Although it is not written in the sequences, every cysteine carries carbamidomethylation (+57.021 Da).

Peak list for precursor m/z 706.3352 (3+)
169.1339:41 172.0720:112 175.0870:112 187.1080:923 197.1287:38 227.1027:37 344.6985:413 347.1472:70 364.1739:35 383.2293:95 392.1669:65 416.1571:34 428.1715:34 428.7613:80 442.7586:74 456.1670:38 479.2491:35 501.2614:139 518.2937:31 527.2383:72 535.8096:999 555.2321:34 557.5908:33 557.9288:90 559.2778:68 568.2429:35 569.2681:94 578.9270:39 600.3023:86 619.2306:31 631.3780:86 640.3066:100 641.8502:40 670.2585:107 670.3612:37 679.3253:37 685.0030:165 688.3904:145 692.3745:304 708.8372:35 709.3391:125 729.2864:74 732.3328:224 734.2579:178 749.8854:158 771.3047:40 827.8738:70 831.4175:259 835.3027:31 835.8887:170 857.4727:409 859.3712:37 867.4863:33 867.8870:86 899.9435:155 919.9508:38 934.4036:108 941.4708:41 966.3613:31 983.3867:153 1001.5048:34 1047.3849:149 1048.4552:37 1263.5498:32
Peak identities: y(2) +PA (187.1080); y(4) +PV (383.2293); y(9)++ (535.8096); y(11)++ +PD (641.8502); y(12)++ +T (692.3745); y(13)++ +D (749.8854); y(14)++ +Y (831.4175); y(15)++ +H (899.9435); y(15)+++ (600.3023); b(2) +GN (172.0720); b(4) +M[Oxidation]H (456.1670); b(5) +Y (619.2306); b(6) +D (734.2579); b(7) +T (835.3027); b(9) +PD (1047.3849); b(14)++ (867.8870); b(4)-CH4SO (392.1669); b(5)-CH4SO (555.2321); b(6)-CH4SO (670.2585); b(7)-CH4SO (771.3047); b(9)-CH4SO (983.3867); b(14)-NH3++ (859.3712); a(4) (428.1715); parent-CH4SO+++ (685.0030); PV-CO internal (169.1339); PV internal (197.1287); HYD internal (416.1571)
Top candidate: GNM[Oxidation]HYDTPDIRRFDPVPA
Confidence: 0.99
Modifications: oxidation on M3 | Formula: C92H137N27O29S | Monoisotopic mass: 2115.9796 Da | Bonds covered: 9 of 17 | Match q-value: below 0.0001 | Protein's organism: Mus musculus

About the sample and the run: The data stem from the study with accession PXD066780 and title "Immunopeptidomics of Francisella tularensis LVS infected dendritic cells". A protease was not used on the sample before the peptides were measured. Which instrument? Q Exactive.